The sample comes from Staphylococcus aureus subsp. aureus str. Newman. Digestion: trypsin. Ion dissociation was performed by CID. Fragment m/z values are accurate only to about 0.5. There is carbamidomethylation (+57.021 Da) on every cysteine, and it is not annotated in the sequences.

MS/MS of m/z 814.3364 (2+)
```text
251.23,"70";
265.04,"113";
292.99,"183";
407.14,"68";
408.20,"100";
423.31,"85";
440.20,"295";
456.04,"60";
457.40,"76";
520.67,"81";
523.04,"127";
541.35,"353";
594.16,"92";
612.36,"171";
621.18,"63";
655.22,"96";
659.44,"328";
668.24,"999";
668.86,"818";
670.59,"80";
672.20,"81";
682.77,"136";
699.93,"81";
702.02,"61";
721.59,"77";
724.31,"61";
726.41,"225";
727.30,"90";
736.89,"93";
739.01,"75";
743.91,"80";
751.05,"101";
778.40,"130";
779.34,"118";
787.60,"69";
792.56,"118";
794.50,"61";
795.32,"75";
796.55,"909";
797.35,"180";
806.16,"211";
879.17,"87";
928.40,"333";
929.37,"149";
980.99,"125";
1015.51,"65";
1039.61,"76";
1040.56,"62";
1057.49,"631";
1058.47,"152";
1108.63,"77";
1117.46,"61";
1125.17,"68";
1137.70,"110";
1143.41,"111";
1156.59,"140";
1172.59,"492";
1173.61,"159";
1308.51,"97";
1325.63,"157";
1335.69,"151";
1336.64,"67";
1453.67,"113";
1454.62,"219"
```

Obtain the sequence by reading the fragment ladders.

The precursor has m/z 814.3364 and charge 2+, which gives a neutral mass of 1626.658 Da.

The y series is read from the C-terminus and starts from water plus a proton (19.018):
y? 440.20: +421.18 = a gap, not read here
y? 541.35: +101.15 = T
y? 612.36: +71.01 = A
y? 726.41: +114.05 = N
y? 928.40: +201.99 = a gap (could be A + M, or D + S, or T + T, in either order)
y? 1057.49: +129.09 = E
y? 1172.59: +115.10 = D
y? 1335.69: +163.10 = Y
From the final y ion to the whole peptide (MH+): 291.98 = a gap (could be E + Y, in either order)

b ladder, starting at 1.007 for a proton, read from the N-terminus:
b2 292.99: +291.98 = a gap (could be E + Y, in either order)
b? 1325.63: +1032.64 = a gap, not read here
b? 1453.67: +128.04 = K/Q
Subtract the last b ion from the whole peptide (MH+, less water): 155.98 = R

The complement of y 440.20 lies 137.16 from b 1325.63: H

These singly charged ions give only part of the sequence: <gap 291.98>YDE<gap 201.99>NATH(K/Q)R.

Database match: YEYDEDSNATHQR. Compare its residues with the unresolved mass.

YE weighs 292.106, for the gap of 291.98.
DS weighs 202.059, for the gap of 201.99.
The whole peptide comes to 1626.655 Da, against 1626.658 measured.

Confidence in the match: 99%
Matched peaks:
ion	m/z
a2	265.04
b2	292.99
y7^2	407.14
y3-NH3	423.31
y3	440.20
y4	541.35
y5	612.36
y11-H2O^2	659.44
y11^2	668.24
a5	672.20
y6	726.41
y6 M+1	727.30
y7-H2O	795.32
y8	928.40
y8 M+1	929.37
y9-H2O	1039.61
y9	1057.49
y9 M+1	1058.47
y10	1172.59
y10 M+1	1173.61
b11-NH3	1308.51
b11	1325.63
y11	1335.69
y11 M+1	1336.64
b12	1453.67